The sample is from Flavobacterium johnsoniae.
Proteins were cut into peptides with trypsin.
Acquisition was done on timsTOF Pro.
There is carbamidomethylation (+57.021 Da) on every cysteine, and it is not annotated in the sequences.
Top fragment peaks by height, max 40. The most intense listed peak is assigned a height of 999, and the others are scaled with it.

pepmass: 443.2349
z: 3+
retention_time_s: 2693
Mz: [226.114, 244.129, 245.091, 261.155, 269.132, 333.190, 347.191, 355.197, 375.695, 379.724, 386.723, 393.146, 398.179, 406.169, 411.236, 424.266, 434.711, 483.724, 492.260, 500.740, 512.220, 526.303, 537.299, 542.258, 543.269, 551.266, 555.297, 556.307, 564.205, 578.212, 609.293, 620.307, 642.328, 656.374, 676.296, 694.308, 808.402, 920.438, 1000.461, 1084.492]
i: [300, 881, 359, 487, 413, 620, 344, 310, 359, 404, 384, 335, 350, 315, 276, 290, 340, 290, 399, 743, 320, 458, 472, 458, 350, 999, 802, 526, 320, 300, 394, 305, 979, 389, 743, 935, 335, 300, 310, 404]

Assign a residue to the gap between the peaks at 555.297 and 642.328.
The gap equals 87.031 and corresponds to serine (S), which has a residue mass of 87.032.

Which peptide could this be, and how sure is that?
IITDDKSFFNK
Estimated probability: 99%

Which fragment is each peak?
551.266: y9 2+
642.328: y5
244.129: y2-NH3
555.297: y4
500.740: y8 2+
261.155: y2
542.258: y9-H2O 2+
1084.492: y9-NH3
434.711: y7-NH3 2+
1000.461: y8

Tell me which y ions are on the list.
y2, y4, y5, y8 and y9.

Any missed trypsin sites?
Number missed: 1, directly after K6.

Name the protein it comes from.
Chain length determinant protein (Fjoh_1029, A5FL56), residues 96 to 106.

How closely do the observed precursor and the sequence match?
The deviation from the calculated m/z of 443.2346 is +0.7 ppm.